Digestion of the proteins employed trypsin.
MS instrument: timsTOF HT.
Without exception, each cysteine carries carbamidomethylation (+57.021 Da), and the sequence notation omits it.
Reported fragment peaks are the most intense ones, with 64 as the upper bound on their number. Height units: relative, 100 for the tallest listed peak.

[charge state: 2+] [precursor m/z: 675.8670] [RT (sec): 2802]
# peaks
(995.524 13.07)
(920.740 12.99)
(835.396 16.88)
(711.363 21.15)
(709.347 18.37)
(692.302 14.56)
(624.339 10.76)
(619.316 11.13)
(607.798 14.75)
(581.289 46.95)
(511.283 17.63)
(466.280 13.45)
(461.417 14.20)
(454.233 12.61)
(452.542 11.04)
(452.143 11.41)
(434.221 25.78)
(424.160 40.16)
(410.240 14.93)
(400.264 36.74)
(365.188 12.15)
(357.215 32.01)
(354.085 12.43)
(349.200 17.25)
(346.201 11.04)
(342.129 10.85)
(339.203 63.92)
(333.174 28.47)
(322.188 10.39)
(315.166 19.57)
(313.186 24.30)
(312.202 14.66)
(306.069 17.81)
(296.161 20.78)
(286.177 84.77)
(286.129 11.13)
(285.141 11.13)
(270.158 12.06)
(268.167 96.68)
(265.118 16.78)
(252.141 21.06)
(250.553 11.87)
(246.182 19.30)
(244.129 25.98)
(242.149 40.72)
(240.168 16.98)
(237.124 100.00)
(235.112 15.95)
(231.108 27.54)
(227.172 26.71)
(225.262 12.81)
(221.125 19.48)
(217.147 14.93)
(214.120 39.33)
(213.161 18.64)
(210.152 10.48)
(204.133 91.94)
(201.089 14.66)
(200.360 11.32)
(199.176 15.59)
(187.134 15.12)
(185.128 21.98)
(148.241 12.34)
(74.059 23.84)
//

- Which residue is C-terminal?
  Lysine (K)

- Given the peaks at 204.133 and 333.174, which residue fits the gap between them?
  The residue matching the gap of 129.041 is glutamate (E), residue mass 129.043.

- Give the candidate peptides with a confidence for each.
  AITAATLQFTEGK
Estimated confidence: 0.99
Alternative assignments: none

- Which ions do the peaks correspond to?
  {"y2": 204.133, "y3": 333.174, "y4": 434.221, "y5": 581.289, "y6": 709.347, "b2": 185.128, "b3": 286.177, "b4": 357.215, "y3-H2O": 315.166, "b3-H2O": 268.167, "b4-H2O": 339.203, "b5-H2O": 410.240, "b6-H2O": 511.283, "internal TAA": 244.129, "imm. T": 74.059}

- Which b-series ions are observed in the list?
  b2, b3 and b4.

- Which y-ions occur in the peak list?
  y2, y3, y4, y5 and y6.